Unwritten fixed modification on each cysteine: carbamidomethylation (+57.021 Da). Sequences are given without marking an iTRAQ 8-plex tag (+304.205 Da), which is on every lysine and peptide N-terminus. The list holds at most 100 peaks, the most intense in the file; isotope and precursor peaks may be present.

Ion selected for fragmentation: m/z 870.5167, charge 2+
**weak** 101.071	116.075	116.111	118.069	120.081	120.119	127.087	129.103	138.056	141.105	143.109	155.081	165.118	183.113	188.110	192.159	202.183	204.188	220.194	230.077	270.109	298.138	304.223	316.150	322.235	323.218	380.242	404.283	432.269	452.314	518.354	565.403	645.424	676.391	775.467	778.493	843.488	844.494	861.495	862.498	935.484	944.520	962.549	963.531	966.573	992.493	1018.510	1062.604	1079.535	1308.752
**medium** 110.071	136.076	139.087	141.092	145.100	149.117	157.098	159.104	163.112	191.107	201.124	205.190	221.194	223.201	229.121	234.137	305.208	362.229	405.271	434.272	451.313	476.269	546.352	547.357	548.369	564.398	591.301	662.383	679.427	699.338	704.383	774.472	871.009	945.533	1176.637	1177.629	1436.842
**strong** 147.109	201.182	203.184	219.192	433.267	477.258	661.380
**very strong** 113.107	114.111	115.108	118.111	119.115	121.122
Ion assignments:
451.31,y1 +K
564.40,y2 +L
679.43,y3 +D
778.49,y4 +V
966.57,y6 +ST
433.27,b1 +Q
546.35,b2 +I
661.38,b3 +D
774.47,b4 +L
861.50,b5 +S
962.55,b6 +T
1176.64,b8 +VD
843.49,b5-18
944.52,b6-18
405.27,a1
518.35,a2
298.14,int(DLS-18)
316.15,int(DLS)
101.07,imm Q
113.11,reporter ion
114.11,reporter ion
115.11,reporter ion
116.11,reporter ion
118.11,reporter ion
119.12,reporter ion
120.12,reporter ion
121.12,reporter ion
434.27,b1 M+1
452.31,y1 M+1
547.36,b2 M+1
565.40,y2 M+1
662.38,b3 M+1
862.50,b5 M+1
Suggested sequence: QIDLSTVDLK - secure
Modified residues: only the fixed ones | Molecular formula: C63[13C]14H134N18[15N]2O24 | Monoisotopic mass: 1739.0290 Da | Bonds covered: 9 of 9 | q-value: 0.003 | Residues whose order the peaks leave open: none

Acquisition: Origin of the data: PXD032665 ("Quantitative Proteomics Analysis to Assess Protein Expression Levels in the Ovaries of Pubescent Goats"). Biological source: Capra hircus. The sample: strain: Anhui white goat; material: ovary; itraq mix: prepubertal and pubertal ovaries. Digested with trypsin. Recorded on Q Exactive HF.